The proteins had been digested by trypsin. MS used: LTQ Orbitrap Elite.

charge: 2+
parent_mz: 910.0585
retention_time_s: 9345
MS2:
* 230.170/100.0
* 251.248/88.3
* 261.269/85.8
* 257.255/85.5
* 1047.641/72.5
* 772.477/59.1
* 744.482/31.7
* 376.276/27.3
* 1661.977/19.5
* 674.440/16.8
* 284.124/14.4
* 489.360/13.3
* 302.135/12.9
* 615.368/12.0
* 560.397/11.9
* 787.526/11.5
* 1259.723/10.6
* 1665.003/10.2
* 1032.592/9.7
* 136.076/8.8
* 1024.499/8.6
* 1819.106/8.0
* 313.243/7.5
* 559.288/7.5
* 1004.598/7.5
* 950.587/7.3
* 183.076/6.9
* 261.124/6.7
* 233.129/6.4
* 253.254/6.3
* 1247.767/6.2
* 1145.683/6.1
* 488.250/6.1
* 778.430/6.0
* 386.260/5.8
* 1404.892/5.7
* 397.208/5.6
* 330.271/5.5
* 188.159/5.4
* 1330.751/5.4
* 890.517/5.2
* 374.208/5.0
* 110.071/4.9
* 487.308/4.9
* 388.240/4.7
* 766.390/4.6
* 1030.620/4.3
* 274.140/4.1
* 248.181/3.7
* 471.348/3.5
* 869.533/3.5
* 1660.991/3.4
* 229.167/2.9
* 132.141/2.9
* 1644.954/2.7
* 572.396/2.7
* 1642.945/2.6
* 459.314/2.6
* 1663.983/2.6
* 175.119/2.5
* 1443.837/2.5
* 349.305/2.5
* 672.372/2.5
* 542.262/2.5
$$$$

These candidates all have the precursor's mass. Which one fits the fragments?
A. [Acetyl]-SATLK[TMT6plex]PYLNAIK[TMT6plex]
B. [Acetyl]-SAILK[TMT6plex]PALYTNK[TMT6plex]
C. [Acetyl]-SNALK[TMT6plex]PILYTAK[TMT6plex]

A.

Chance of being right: 0.99
Ion assignments: [(230.170, "cleaved tag"), (1047.641, "y7"), (772.477, "b5"), (744.482, "a5"), (376.276, "y1"), (674.440, "y4"), (284.124, "b3-H2O"), (489.360, "y2"), (302.135, "b3"), (560.397, "y3"), (787.526, "y5"), (1259.723, "b9"), (1032.592, "b7"), (136.076, "imm Y"), (1819.106, "precursor"), (559.288, "int(PYLNA)"), (1004.598, "a7"), (950.587, "y6"), (183.076, "b2-H2O"), (1145.683, "b8"), (488.250, "int(PYLN)"), (1404.892, "y8"), (397.208, "b4-H2O"), (1330.751, "b10"), (374.208, "int(PYL)"), (1030.620, "y7-NH3"), (274.140, "a3"), (471.348, "y2-H2O"), (869.533, "b6"), (572.396, "int(TLK[TMT6plex])"), (1443.837, "b11"), (672.372, "int(PYLNAI)")]